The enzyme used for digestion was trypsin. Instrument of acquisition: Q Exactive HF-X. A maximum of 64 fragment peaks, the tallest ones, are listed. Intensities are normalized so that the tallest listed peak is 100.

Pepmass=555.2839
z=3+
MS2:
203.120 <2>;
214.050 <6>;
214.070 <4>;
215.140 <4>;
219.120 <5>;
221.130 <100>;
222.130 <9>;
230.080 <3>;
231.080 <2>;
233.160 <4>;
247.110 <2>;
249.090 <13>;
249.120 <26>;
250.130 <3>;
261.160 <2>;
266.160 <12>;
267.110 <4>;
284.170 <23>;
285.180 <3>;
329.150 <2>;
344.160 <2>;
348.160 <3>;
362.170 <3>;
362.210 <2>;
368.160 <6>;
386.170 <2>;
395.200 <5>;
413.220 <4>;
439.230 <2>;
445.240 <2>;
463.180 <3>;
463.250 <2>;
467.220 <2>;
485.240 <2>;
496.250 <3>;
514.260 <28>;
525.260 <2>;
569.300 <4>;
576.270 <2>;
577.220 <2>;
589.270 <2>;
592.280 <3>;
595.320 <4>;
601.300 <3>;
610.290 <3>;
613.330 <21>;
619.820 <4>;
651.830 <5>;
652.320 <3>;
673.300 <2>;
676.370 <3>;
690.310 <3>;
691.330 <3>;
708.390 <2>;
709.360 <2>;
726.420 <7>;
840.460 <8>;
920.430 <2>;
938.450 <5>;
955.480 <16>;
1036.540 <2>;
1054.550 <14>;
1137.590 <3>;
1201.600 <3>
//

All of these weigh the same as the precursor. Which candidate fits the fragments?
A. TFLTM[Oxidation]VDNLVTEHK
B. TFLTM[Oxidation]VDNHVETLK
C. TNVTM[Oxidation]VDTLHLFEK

Answer: A

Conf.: 0.99
Identified fragments: 215.14 LT internal; 221.13 a2; 231.08 TM[Oxidation]-H2O internal; 247.11 M[Oxidation]V internal; 249.09 TM[Oxidation] internal; 249.12 b2; 261.16 FL internal; 266.16 y2-H2O; 267.11 EH internal; 284.17 y2; 348.16 TM[Oxidation]V internal; 362.21 b3; 395.20 y3-H2O; 413.22 y3; 445.24 b4-H2O; 463.25 b4; 496.25 y4-H2O; 514.26 y4; 569.30 y10-CH4SO(2+); 592.28 b5-H2O; 595.32 y5-H2O; 601.30 y10(2+); 610.29 b5; 613.33 y5; 619.82 y11-CH4SO(2+); 651.83 y11(2+); 708.39 y6-H2O; 709.36 b6; 726.42 y6; 840.46 y7; 920.43 b8-H2O; 938.45 y8-NH3; 955.48 y8; 1036.54 y9-H2O; 1054.55 y9; 1137.59 y10-CH4SO; 1201.60 y10